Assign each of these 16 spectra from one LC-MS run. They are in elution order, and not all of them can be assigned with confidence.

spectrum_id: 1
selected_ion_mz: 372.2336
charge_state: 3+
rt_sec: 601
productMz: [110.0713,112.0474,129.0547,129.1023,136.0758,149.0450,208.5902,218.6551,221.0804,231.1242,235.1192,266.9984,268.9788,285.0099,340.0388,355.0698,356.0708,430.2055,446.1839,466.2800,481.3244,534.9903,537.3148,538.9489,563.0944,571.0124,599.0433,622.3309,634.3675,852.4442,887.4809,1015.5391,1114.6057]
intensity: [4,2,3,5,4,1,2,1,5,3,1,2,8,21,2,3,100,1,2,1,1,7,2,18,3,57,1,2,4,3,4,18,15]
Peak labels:
m/z 466.2800: y3 +KRY
m/z 537.3148: y4 +A
m/z 634.3675: y5 +P
m/z 481.3244: b4
m/z 136.0758: imm Y
Top hit: KRPVPAKRY
Probability correct: 0.90
Monoisotopic mass: 1113.6771 Da | Precursor mass error: +1.7 ppm | Intensity explained: 4% | From protein: Guanylate cyclase soluble subunit beta-1 (GUCY1B1, Q02153) | Residues whose order the peaks leave open: K1-V4, K7-Y9

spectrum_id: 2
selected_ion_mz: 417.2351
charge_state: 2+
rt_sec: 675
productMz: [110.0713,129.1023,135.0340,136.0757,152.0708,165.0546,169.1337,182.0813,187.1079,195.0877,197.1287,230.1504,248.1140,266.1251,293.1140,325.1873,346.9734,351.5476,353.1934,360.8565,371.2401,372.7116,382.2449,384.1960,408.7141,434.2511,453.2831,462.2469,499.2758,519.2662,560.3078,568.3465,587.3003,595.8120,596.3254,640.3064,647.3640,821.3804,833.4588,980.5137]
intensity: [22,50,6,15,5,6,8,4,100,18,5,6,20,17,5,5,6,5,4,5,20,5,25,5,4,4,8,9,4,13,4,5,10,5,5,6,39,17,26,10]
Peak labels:
m/z 187.1079: y2 +PA
m/z 568.3465: y6
m/z 195.0877: b2 +HG
m/z 266.1251: b3 +A
m/z 462.2469: b5 +PV
m/z 519.2662: b6 +G
m/z 647.3640: b7 +K
m/z 372.7116: b8++ +P
m/z 248.1140: b3-H2O
m/z 434.2511: a5
m/z 833.4588: prec
m/z 169.1337: internal PV-CO
m/z 197.1287: internal PV
m/z 325.1873: internal GAPV
m/z 382.2449: internal PVGK
m/z 110.0713: imm H
Top hit: HGAPVGKPA
Probability correct: 0.99
Monoisotopic mass: 832.4555 Da | Precursor mass error: +0.1 ppm | Intensity explained: 60% | From protein: Structural maintenance of chromosomes protein 1A (SMC1A, Q14683) | Residues whose order the peaks leave open: H1-G2, P4-V5

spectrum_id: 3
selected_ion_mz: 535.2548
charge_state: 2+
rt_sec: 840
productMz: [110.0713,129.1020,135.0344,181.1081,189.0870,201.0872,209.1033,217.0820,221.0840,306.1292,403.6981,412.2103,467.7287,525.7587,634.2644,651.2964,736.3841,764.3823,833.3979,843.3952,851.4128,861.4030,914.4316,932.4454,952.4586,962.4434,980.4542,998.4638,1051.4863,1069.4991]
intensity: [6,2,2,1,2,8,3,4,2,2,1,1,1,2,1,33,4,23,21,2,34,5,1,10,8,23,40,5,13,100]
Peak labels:
m/z 306.1292: y3 +SEA
m/z 861.4030: y8
m/z 932.4454: y9 +A
m/z 209.1033: b2 +HA
m/z 651.2964: b6
m/z 764.3823: b7 +L
m/z 851.4128: b8 +S
m/z 980.4542: b9 +E
m/z 201.0872: y2-H2O
m/z 843.3952: y8-H2O
m/z 914.4316: y9-H2O
m/z 634.2644: b6-NH3
m/z 833.3979: b8-H2O
m/z 962.4434: b9-H2O
m/z 181.1081: a2
m/z 736.3841: a7
m/z 952.4586: a9
m/z 1069.4991: prec
m/z 189.0870: internal SE-CO
m/z 217.0820: internal SE
m/z 110.0713: imm H
Top hit: HARNGDLSEA
Probability correct: 0.99
Monoisotopic mass: 1068.4948 Da | Precursor mass error: +0.2 ppm | Intensity explained: 92% | From protein: Dedicator of cytokinesis protein 10 (DOCK10, Q96BY6) | Residues whose order the peaks leave open: R3-D6

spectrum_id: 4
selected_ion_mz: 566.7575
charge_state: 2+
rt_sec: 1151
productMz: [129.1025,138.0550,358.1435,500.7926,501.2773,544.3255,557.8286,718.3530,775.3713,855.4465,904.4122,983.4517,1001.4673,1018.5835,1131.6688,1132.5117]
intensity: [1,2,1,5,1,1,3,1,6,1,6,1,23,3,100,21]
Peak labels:
m/z 718.3530: y7
m/z 775.3713: y8 +G
m/z 904.4122: y9 +E
m/z 1001.4673: y10 +P
m/z 358.1435: b3 +MPE
m/z 983.4517: y10-H2O
m/z 1132.5117: prec
Top hit: MPEGSQAGREA
Probability correct: 0.90
Monoisotopic mass: 1131.4979 Da | Precursor mass error: +2.3 ppm | Intensity explained: 34% | From protein: Transcription termination factor 1 (TTF1, Q15361) | Residues whose order the peaks leave open: S5-A11

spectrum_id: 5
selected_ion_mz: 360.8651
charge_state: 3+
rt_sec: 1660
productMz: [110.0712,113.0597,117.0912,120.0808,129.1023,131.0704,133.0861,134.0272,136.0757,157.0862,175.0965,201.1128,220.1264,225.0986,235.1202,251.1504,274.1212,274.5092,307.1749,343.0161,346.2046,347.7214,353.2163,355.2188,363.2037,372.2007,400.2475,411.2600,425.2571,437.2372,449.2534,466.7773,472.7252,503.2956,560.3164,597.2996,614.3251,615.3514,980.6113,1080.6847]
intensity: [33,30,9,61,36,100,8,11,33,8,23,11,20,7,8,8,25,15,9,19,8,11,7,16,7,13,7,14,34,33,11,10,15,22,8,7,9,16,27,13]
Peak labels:
m/z 503.2956: y4
m/z 363.2037: b3 +KSF
m/z 614.3251: y5-NH3
m/z 307.1749: y5-H2O++
m/z 120.0808: imm F
Top hit: KSFSQQRSL
Probability correct: 0.90
Monoisotopic mass: 1079.5724 Da | Precursor mass error: +1.0 ppm | Intensity explained: 14% | From protein: Zinc finger protein 189 (ZNF189, O75820) | Residues whose order the peaks leave open: K1-F3, S4-Q5, Q6-L9

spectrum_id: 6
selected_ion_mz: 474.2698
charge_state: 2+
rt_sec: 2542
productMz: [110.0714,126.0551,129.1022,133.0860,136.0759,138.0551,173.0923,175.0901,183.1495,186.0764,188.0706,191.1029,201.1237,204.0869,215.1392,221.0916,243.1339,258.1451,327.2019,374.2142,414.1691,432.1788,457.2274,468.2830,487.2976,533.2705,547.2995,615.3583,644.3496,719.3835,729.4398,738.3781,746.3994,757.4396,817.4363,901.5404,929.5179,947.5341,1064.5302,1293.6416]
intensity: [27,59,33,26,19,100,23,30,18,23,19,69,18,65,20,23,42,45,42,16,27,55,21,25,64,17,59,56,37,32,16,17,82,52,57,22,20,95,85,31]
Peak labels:
m/z 191.1029: y2 +TA
m/z 547.2995: b5
m/z 644.3496: b6 +P
m/z 757.4396: b7 +L
m/z 173.0923: y2-H2O
m/z 719.3835: y7-H2O
m/z 817.4363: y8-NH3
m/z 183.1495: a2
m/z 729.4398: a7
m/z 947.5341: prec
m/z 110.0714: imm H
Top hit: LPHQAPLTA
Probability correct: 0.90
Monoisotopic mass: 946.5236 Da | Precursor mass error: +1.5 ppm | Intensity explained: 31% | From protein: Ras-like protein family member 12 (RASL12, Q9NYN1) | Residues whose order the peaks leave open: L1-A5, T8-A9

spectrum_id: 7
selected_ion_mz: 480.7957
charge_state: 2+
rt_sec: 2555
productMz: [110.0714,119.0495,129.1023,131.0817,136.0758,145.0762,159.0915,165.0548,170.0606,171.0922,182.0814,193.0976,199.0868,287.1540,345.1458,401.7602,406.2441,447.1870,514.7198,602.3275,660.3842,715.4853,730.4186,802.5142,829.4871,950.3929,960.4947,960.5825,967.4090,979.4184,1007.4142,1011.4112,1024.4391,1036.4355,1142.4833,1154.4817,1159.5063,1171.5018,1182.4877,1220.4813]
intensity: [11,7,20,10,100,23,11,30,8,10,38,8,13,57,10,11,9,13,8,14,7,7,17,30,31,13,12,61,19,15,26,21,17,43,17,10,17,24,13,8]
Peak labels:
m/z 715.4853: y6
m/z 802.5142: y7 +S
m/z 401.7602: y7++
m/z 602.3275: b6
m/z 730.4186: b7 +K
m/z 829.4871: b8 +V
m/z 193.0976: b4-NH3++
m/z 406.2441: b8-H2O++
m/z 131.0817: a2
m/z 960.5825: prec
Top hit: ASSRSLKVL
Probability correct: 0.99
Monoisotopic mass: 959.5764 Da | Precursor mass error: +0.5 ppm | Intensity explained: 24% | From protein: Rho guanine nucleotide exchange factor TIAM2 (TIAM2, Q8IVF5) | Residues whose order the peaks leave open: A1-S2, R4-L6

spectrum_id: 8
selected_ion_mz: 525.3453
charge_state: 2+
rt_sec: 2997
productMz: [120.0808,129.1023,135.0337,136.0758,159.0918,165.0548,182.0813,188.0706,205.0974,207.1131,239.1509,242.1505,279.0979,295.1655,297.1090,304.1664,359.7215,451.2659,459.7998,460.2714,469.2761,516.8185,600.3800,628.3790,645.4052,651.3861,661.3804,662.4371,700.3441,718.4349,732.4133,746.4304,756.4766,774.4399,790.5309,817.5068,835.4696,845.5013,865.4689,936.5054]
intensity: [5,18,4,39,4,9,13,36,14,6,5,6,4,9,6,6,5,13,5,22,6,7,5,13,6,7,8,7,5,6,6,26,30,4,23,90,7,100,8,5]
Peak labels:
m/z 662.4371: b6
m/z 790.5309: b7 +K
m/z 459.7998: b8++ +Q
m/z 242.1505: y2-H2O
m/z 239.1509: b2-NH3
m/z 645.4052: b6-NH3
Top hit: VRPPIVKQL
Probability correct: 0.90
Monoisotopic mass: 1048.6757 Da | Precursor mass error: +0.3 ppm | Intensity explained: 8% | From protein: SLAIN motif-containing protein 2 (SLAIN2, Q9P270) | Residues whose order the peaks leave open: V1-V6

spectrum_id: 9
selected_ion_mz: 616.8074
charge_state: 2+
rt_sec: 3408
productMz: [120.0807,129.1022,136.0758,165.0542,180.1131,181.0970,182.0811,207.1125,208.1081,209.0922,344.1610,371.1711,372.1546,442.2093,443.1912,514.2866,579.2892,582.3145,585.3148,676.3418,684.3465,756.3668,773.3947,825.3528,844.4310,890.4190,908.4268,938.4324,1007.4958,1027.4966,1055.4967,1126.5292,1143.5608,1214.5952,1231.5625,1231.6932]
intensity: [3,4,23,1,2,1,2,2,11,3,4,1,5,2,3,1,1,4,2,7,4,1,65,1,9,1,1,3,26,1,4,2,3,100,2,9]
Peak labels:
m/z 579.2892: y5
m/z 676.3418: y6 +P
m/z 773.3947: y7 +P
m/z 844.4310: y8 +A
m/z 1007.4958: y9 +Y
m/z 1143.5608: b10
m/z 756.3668: y7-NH3
m/z 208.1081: b2-H2O
m/z 209.0922: b2-NH3
m/z 371.1711: b3-H2O
m/z 372.1546: b3-NH3
m/z 442.2093: b4-H2O
m/z 443.1912: b4-NH3
m/z 908.4268: b8-NH3
m/z 1055.4967: b9-NH3
m/z 1126.5292: b10-NH3
m/z 684.3465: internal PPRDFA
m/z 120.0807: imm F
m/z 136.0758: imm Y
Top hit: QPYAPPRDFAA
Probability correct: 0.99
Monoisotopic mass: 1231.5986 Da | Precursor mass error: +1.4 ppm | Intensity explained: 55% | From protein: T-cell-specific surface glycoprotein CD28 (CD28, P10747) | Residues whose order the peaks leave open: Q1-P2, R7-A10

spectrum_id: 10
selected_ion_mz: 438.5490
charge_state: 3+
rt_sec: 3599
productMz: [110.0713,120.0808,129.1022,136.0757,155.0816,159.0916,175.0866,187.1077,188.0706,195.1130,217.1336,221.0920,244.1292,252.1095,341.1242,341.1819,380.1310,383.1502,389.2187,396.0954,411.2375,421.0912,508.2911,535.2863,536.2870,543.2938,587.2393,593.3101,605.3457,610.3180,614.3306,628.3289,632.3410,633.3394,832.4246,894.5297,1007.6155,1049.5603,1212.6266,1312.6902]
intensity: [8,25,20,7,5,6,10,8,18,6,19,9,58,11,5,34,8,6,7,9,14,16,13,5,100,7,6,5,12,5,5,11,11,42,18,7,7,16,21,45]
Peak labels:
m/z 587.2393: y4
m/z 628.3289: b6
m/z 610.3180: b6-H2O
m/z 110.0713: imm H
m/z 159.0916: imm W
Top hit: KAIEEGVNHMW
Probability correct: 0.60
Alternatives: anything else (confidence 0.40)

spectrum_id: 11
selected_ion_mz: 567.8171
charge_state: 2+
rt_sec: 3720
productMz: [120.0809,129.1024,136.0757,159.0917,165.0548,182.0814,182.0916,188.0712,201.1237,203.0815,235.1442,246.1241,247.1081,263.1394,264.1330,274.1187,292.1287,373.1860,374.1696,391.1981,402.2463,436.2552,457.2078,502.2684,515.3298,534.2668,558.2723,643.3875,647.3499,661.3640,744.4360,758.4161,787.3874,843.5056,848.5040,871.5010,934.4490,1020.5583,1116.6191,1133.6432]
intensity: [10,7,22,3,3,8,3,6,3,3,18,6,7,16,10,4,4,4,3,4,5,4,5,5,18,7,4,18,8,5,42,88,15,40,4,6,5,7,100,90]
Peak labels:
m/z 402.2463: y3 +NRL
m/z 515.3298: y4 +I
m/z 643.3875: y5 +Q
m/z 744.4360: y6 +T
m/z 843.5056: y7 +V
m/z 292.1287: b2 +QY
m/z 391.1981: b3 +V
m/z 502.2684: b8++
m/z 274.1187: b2-H2O
m/z 373.1860: b3-H2O
m/z 374.1696: b3-NH3
m/z 264.1330: a2
m/z 136.0757: imm Y
Top hit: QYVTQINRL
Probability correct: 0.99
Monoisotopic mass: 1133.6193 Da | Precursor mass error: +0.3 ppm | Intensity explained: 29% | From protein: Phosphatidylinositol 3,4,5-trisphosphate-dependent Rac exchanger 1 protein (PREX1, Q8TCU6) | Residues whose order the peaks leave open: Q1-Y2, N7-R8

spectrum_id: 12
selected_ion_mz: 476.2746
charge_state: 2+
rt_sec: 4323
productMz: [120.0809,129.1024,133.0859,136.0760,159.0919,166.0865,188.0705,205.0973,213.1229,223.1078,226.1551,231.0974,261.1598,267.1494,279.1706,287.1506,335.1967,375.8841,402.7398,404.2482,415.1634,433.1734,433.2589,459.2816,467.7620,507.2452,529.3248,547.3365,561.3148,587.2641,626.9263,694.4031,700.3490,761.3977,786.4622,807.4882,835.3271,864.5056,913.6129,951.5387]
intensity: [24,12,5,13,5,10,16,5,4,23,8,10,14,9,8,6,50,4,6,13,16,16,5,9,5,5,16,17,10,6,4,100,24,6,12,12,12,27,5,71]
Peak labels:
m/z 166.0865: y1 +F
m/z 547.3365: y4 +RPK
m/z 694.4031: y5 +F
m/z 807.4882: y6 +I
m/z 404.2482: y6++
m/z 864.5056: y7 +G
m/z 561.3148: b5
m/z 786.4622: b7 +PK
m/z 529.3248: y4-H2O
m/z 467.7620: prec-NH3++
m/z 951.5387: prec
m/z 120.0809: imm F
Top hit: SGIFRPKF
Probability correct: 0.99
Monoisotopic mass: 950.5338 Da | Precursor mass error: +0.9 ppm | Intensity explained: 51% | From protein: Tyrosine-protein kinase Fes/Fps (FES, P07332) | Residues whose order the peaks leave open: P6-K7

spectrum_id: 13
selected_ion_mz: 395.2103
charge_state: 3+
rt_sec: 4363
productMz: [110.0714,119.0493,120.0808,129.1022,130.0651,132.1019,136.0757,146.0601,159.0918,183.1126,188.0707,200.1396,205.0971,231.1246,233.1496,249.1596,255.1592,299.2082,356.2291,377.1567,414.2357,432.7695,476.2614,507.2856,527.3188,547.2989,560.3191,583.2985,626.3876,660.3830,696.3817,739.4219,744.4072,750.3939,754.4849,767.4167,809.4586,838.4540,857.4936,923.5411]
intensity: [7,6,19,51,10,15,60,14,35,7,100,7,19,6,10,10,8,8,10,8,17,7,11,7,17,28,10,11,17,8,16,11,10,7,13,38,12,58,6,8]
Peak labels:
m/z 744.4072: y6
m/z 857.4936: y7 +L
m/z 750.3939: b6-H2O
m/z 110.0714: imm H
m/z 120.0808: imm F
m/z 136.0757: imm Y
Top hit: YYLAEKHLF
Probability correct: 0.90
Monoisotopic mass: 1182.6073 Da | Precursor mass error: +1.5 ppm | Intensity explained: 15% | From protein: Tyrosine-protein kinase BTK (BTK, Q06187) | Residues whose order the peaks leave open: A4-F9
Another precursor seems to contribute: KAVDIVKQVW, charge 3, m/z 395.91; its peaks: b2 200.1396, y1 205.0971, b3 299.2082, b4 414.2357, b5 527.3188, y4 560.3191, b6 626.3876, b7 754.4849

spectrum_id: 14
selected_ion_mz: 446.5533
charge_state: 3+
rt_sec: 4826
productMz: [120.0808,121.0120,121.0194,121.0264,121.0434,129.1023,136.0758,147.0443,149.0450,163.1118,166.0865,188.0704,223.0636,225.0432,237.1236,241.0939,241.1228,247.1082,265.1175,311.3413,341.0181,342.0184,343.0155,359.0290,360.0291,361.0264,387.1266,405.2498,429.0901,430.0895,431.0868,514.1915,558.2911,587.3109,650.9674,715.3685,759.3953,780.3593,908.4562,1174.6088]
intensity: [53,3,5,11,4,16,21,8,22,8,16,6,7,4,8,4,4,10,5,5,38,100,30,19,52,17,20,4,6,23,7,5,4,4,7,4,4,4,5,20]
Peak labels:
m/z 166.0865: y1 +F
m/z 558.2911: y4 +KTY
m/z 405.2498: b3 +KYL
m/z 780.3593: b6 +EDM
m/z 908.4562: b7 +K
m/z 120.0808: imm F
m/z 136.0758: imm Y
Top hit: KYLEDMKTYF
Probability correct: 0.90
Monoisotopic mass: 1336.6373 Da | Precursor mass error: +0.6 ppm | Intensity explained: 18% | From protein: Serpin B10 (SERPINB10, P48595) | Residues whose order the peaks leave open: K1-L3, E4-M6, T8-Y9

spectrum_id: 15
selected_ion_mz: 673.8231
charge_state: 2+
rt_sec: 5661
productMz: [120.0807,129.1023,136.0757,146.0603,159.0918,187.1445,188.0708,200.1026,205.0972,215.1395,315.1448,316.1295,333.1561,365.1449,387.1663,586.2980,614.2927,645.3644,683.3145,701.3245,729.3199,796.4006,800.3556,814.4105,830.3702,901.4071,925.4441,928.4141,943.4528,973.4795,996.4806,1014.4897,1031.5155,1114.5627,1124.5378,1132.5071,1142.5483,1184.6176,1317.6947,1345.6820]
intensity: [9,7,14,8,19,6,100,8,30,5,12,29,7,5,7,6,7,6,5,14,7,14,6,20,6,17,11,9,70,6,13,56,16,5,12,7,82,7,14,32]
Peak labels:
m/z 205.0972: y1 +W
m/z 333.1561: y2 +Q
m/z 1132.5071: y9
m/z 215.1395: b2 +LT
m/z 614.2927: b5 +FDH
m/z 701.3245: b6 +S
m/z 814.4105: b7 +L
m/z 943.4528: b8 +E
m/z 1014.4897: b9 +A
m/z 1142.5483: b10 +Q
m/z 315.1448: y2-H2O
m/z 316.1295: y2-NH3
m/z 387.1663: y3-NH3
m/z 683.3145: b6-H2O
m/z 796.4006: b7-H2O
m/z 925.4441: b8-H2O
m/z 996.4806: b9-H2O
m/z 1124.5378: b10-H2O
m/z 187.1445: a2
m/z 586.2980: a5
m/z 200.1026: internal AQ
m/z 120.0807: imm F
m/z 159.0918: imm W
Top hit: LTFDHSLEAQW
Probability correct: 0.99
Monoisotopic mass: 1345.6303 Da | Precursor mass error: +1.0 ppm | Intensity explained: 63% | From protein: Procathepsin L (CTSL, P07711) | Residues whose order the peaks leave open: L1-T2, F3-H5

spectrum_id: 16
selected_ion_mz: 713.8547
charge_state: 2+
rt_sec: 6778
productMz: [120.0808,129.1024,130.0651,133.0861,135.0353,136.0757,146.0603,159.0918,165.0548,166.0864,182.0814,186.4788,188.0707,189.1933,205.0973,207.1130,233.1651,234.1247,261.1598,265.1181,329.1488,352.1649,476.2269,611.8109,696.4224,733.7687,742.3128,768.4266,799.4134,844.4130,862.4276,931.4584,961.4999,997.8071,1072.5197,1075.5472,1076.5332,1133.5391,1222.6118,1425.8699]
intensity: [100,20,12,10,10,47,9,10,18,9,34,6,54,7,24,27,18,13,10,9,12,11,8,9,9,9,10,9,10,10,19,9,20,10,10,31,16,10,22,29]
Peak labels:
m/z 205.0973: y1 +W
m/z 352.1649: y2 +F
m/z 862.4276: b8
m/z 961.4999: b9 +V
m/z 1075.5472: b10 +N
m/z 1222.6118: b11 +F
m/z 611.8109: b11++
m/z 844.4130: b8-H2O
m/z 120.0808: imm F
m/z 159.0918: imm W
Top hit: KAFDVTEAVNFW
Probability correct: 0.90
Monoisotopic mass: 1425.6929 Da | Precursor mass error: +1.4 ppm | Intensity explained: 35% | Residues whose order the peaks leave open: K1-A8

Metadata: Source organism: Homo sapiens. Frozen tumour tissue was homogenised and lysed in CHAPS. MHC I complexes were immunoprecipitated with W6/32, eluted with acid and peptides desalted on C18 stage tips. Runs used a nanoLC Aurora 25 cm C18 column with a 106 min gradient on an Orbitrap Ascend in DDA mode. Sample details: material: primary tumor tissue (colon); clinical group: colorectal adenocarcinoma; extract: HLA class I peptides (W6/32 immunoprecipitation). Take into account that no protease digestion was applied to these peptides. The mass spectrometer used for acquisition was Orbitrap Ascend.